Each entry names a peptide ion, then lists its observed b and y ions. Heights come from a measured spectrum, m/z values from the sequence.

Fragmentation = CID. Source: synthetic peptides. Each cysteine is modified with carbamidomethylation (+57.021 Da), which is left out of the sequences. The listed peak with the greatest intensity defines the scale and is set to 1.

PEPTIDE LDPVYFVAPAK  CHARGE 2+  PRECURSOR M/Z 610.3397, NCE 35
[218.150, 0.002] = y2
[229.118, 0.024] = b2
[243.158, 0.001] = y5++
[315.203, 0.034] = y3
[326.171, 0.004] = b3
[386.240, 0.067] = y4
[398.224, 0.002] = y7++
[425.239, 0.021] = b4
[485.308, 0.016] = y5
[496.284, 1.000] = y9++
[553.798, 0.015] = y10++
[588.303, 0.038] = b5
[632.377, 0.047] = y6
[735.371, 0.017] = b6
[795.440, 0.082] = y7
[834.440, 0.067] = b7
[894.508, 0.007] = y8
[905.477, 0.048] = b8
[991.561, 0.111] = y9
[1002.529, 0.001] = b9
[1073.567, 0.004] = b10
[1106.588, 0.003] = y10

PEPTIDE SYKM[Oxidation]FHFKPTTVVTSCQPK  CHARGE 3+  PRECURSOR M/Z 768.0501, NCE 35
[244.166, 0.016] = y2
[251.103, 0.008] = b2
[310.147, 0.004] = y5++
[337.154, 0.003] = b5++
[372.224, 0.016] = y3
[379.198, 0.028] = b3
[410.205, 0.010] = y7++
[479.218, 0.029] = b7++
[510.263, 0.014] = y9++
[526.233, 0.020] = b4
[532.255, 0.043] = y4
[543.266, 0.126] = b8++
[560.787, 0.020] = y10++
[591.792, 0.050] = b9++
[609.313, 0.193] = y11++
[619.287, 0.092] = y5
[642.316, 0.052] = b10++
[673.301, 0.170] = b5
[673.361, 0.170] = y12++
[692.840, 0.092] = b11++
[720.334, 0.322] = y6
[742.374, 0.202] = b12++
[746.895, 1.000] = y13++
[791.908, 0.180] = b13++
[810.360, 0.114] = b6
[815.424, 0.090] = y14++
[819.403, 0.339] = y7
[842.432, 0.085] = b14++
[918.471, 0.120] = y8
[957.429, 0.157] = b7
[962.476, 0.145] = y16++
[965.963, 0.019] = b16++
[1019.519, 0.102] = y9
[1026.524, 0.143] = y17++
[1029.992, 0.155] = b17++
[1078.519, 0.038] = b18++
[1085.524, 0.131] = b8
[1108.056, 0.009] = y18++
[1120.567, 0.033] = y10
[1182.576, 0.012] = b9
[1217.620, 0.185] = y11
[1345.714, 0.017] = y12
[1384.672, 0.002] = b11
[1483.740, 0.006] = b12
[1492.783, 0.003] = y13
[1683.856, 0.001] = b14
[1770.888, 0.002] = b15
[1776.910, 0.001] = y15

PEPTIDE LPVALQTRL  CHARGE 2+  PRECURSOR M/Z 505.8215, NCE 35
[211.144, 0.096] = b2
[259.158, 0.004] = y4++
[288.203, 0.019] = y2
[310.213, 0.050] = b3
[315.700, 0.013] = y5++
[351.219, 0.003] = y6++
[381.250, 0.089] = b4
[389.251, 0.052] = y3
[400.753, 0.049] = y7++
[440.274, 0.499] = b8++
[449.279, 1.000] = y8++
[494.334, 0.063] = b5
[517.309, 0.126] = y4
[622.392, 0.024] = b6
[630.393, 0.173] = y5
[701.430, 0.246] = y6
[723.440, 0.005] = b7
[800.499, 0.213] = y7
[879.541, 0.051] = b8
[897.552, 0.055] = y8

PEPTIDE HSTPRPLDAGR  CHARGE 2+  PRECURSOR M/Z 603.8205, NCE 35
[175.119, 0.024] = y1
[225.098, 0.017] = b2
[232.140, 0.007] = y2
[266.148, 0.001] = y5++
[290.154, 0.001] = b5++
[303.178, 0.630] = y3
[314.674, 0.001] = y6++
[326.146, 0.005] = b3
[392.725, 0.002] = y7++
[418.204, 0.013] = y4
[423.199, 0.001] = b4
[441.251, 0.034] = y8++
[452.735, 0.007] = b8++
[488.254, 0.004] = b9++
[491.775, 0.033] = y9++
[516.765, 0.014] = b10++
[531.289, 0.005] = y5
[535.291, 0.034] = y10++
[579.300, 0.083] = b5
[628.341, 0.062] = y6
[676.353, 0.001] = b6
[784.442, 0.002] = y7
[789.437, 0.011] = b7
[881.495, 0.018] = y8
[904.464, 1.000] = b8
[975.501, 0.006] = b9
[982.543, 0.003] = y9
[1032.522, 0.034] = b10
[1069.575, 0.003] = y10

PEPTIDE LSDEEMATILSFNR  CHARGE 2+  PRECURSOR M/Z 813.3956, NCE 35
[289.162, 0.045] = y2
[316.150, 0.009] = b3
[436.230, 0.226] = y3
[445.193, 0.031] = b4
[461.261, 0.027] = y8++
[523.262, 1.000] = y4
[526.781, 0.009] = y9++
[574.235, 0.087] = b5
[591.303, 0.007] = y10++
[636.346, 0.899] = y5
[655.824, 0.011] = y11++
[705.276, 0.130] = b6
[713.338, 0.026] = y12++
[749.430, 0.371] = y6
[756.854, 0.023] = y13++
[776.313, 0.220] = b7
[850.478, 0.450] = y7
[877.361, 0.134] = b8
[921.515, 0.349] = y8
[990.445, 0.304] = b9
[1052.556, 0.244] = y9
[1103.529, 0.355] = b10
[1181.598, 0.119] = y10
[1190.561, 0.088] = b11
[1310.641, 0.029] = y11
[1337.629, 0.013] = b12
[1425.668, 0.021] = y12
[1512.700, 0.004] = y13

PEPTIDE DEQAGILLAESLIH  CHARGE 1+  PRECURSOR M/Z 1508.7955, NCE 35
[444.173, 0.008] = b4
[469.277, 0.073] = y4
[501.194, 0.041] = b5
[598.320, 0.172] = y5
[614.278, 0.173] = b6
[669.357, 0.314] = y6
[727.362, 0.354] = b7
[782.441, 0.198] = y7
[840.446, 0.597] = b8
[895.525, 0.287] = y8
[911.483, 0.740] = b9
[1008.609, 0.052] = y9
[1040.526, 1.000] = b10
[1065.630, 0.229] = y10
[1127.558, 0.492] = b11
[1136.667, 0.177] = y11
[1240.642, 0.504] = b12
[1264.726, 0.143] = y12
[1353.726, 0.721] = b13
[1393.769, 0.669] = y13